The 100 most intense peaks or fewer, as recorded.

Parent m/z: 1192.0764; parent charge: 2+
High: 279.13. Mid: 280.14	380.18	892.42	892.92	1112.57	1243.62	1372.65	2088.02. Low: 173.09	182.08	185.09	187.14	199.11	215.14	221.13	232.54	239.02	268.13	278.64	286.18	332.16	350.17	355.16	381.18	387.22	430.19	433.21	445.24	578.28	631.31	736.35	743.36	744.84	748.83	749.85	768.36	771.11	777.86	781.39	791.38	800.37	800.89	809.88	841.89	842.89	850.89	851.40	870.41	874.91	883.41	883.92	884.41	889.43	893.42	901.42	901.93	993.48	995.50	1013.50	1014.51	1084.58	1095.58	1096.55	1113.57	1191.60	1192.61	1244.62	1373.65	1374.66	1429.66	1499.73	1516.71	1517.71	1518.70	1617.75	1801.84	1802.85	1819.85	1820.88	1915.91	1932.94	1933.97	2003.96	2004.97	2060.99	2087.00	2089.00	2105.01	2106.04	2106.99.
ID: FTTIDALNHVMEGSTTTIATPY
Estimated probability: 0.99
Molecular formula: C105H163N25O36S
Share of listed intensity explained: 73%
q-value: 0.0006
Protein: Alcohol dehydrogenase 3 (GL50803_003593, E2RTP3)
Residues: 209-230
Species: Giardia intestinalis
Precursor neutral mass: 2382.138 Da
Peptide ends: one end was not made by the enzyme
Residues whose order the peaks leave open: F1-T3, I4-D5, A6-H9
Ion assignments:
ion	m/z
int(AT)	173.09
y_1	182.08
int(TI-CO)	187.14
int(TP)	199.11
int(TI)	215.14
a_2	221.13
y_2	279.13
y_2 M+1	280.14
int(TIA)	286.18
b_3-H2O	332.16
b_3	350.17
y_3	380.18
y_3 M+1	381.18
y_4-H2O	433.21
b_4-H2O	445.24
b_5	578.28
b_6-H2O	631.31
b_14-H2O++	749.85
b_15-H2O++	800.37
b_16-H2O++	850.89
b_16-NH3++	851.40
b_17-H2O++	901.42
b_17-H2O++ M+1	901.93
y_10-H2O	993.48
b_9-H2O	995.50
b_9	1013.50
b_9 M+1	1014.51
b_10	1112.57
b_10 M+1	1113.57
b_11	1243.62
b_11 M+1	1244.62
b_12	1372.65
b_12 M+1	1373.65
b_12 M+2	1374.66
b_13	1429.66
b_14	1516.71
b_14 M+1	1517.71
b_14 M+2	1518.70
b_15	1617.75
b_17-H2O	1801.84
b_17-NH3	1802.85
b_17	1819.85
b_18-NH3	1915.91
b_18	1932.94
b_19	2003.96
b_19 M+1	2004.97
b_20-H2O	2087.00
b_20-NH3	2088.02
b_20	2105.01

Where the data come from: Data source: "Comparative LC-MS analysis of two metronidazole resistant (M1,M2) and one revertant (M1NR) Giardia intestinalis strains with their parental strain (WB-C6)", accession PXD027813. Species sampled: Giardia lamblia ATCC 50803. Sample conditions: material: trophozoite cells; medium: TYI-S-33; strain: WB-C6; genotype: parental, metronidazole sensitive. The protease used was trypsin. Instrument used: Q Exactive Plus. Fragmentation used: HCD.